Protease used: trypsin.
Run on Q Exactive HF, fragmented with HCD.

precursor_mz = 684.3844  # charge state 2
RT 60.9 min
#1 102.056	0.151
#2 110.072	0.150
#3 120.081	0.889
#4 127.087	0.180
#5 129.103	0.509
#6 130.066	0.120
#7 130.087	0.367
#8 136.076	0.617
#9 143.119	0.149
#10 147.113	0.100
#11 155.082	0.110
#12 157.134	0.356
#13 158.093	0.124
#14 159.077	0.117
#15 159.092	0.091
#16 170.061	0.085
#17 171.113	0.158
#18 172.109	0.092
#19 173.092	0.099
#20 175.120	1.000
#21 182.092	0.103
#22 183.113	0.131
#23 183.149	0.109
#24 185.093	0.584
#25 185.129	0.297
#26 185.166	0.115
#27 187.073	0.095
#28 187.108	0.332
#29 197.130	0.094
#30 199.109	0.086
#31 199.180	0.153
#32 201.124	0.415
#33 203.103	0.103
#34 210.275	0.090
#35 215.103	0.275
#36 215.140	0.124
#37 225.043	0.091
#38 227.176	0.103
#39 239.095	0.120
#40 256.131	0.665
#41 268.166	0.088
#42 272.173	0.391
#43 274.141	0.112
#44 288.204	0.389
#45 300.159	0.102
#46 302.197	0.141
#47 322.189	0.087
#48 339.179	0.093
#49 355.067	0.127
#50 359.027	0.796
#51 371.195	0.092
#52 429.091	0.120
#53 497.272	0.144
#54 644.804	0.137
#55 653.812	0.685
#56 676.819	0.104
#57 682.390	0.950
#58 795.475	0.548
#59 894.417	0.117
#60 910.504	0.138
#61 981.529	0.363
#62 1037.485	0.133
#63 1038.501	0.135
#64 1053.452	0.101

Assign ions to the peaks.
175.120: y1 +R, 288.204: y2 +I, 682.390: y6, 795.475: y7 +I, 910.504: y8 +D, 981.529: y9 +A, 203.103: b2 +TT, 274.141: b3 +A, 158.093: y1-NH3, 497.272: y4-NH3, 185.093: b2-H2O, 256.131: b3-H2O, 300.159: internal IAD, 371.195: internal AIAD, 102.056: immonium E

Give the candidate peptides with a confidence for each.
TTAIADIPAPEIR
How sure: fairly high

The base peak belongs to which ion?
The peak at m/z 175.120 belongs to y1, i.e. the last residue (R), charge 1+.

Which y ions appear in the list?
y1, y2, y6, y7, y8 and y9.

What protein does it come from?
pyruvate carboxylase (PYC2, B7GA98), residues 598 to 610.

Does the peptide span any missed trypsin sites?
No site was missed.